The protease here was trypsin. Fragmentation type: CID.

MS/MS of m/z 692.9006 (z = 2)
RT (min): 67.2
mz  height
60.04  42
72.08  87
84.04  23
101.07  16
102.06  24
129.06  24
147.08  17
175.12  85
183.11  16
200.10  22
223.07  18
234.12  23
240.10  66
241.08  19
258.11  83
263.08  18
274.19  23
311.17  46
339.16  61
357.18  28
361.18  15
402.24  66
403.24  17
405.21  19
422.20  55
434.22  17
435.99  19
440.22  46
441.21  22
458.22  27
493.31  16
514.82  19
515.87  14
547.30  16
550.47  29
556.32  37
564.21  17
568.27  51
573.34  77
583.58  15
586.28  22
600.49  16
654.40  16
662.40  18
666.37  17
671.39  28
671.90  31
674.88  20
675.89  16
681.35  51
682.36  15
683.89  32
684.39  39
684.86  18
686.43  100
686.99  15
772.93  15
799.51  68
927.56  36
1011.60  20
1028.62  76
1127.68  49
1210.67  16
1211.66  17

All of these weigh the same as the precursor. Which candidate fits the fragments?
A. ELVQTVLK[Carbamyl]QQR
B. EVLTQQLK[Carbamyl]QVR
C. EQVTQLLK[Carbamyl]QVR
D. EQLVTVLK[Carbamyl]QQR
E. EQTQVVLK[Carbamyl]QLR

C, sequence EQVTQLLK[Carbamyl]QVR.

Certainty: 90%
Peak labels: y1+ = 175.12; y2+ = 274.19; y3+ = 402.24; y4+ = 573.34; y5+ = 686.43; y6+ = 799.51; y7+ = 927.56; y8+ = 1028.62; y8++ = 514.82; y9+ = 1127.68; b2+ = 258.11; b3+ = 357.18; b4+ = 458.22; b5+ = 586.28; b9++ = 556.32; b10+ = 1210.67; y8-NH3+ = 1011.60; b2-H2O+ = 240.10; b2-NH3+ = 241.08; b3-H2O+ = 339.16; b4-H2O+ = 440.22; b5-H2O+ = 568.27; b6-H2O+ = 681.35; b9-H2O++ = 547.30; a1+ = 102.06; parent-H2O++ = 683.89; parent-NH3++ = 684.39; imm(V) = 72.08; imm(Q) = 101.07; b10+ iso1 = 1211.66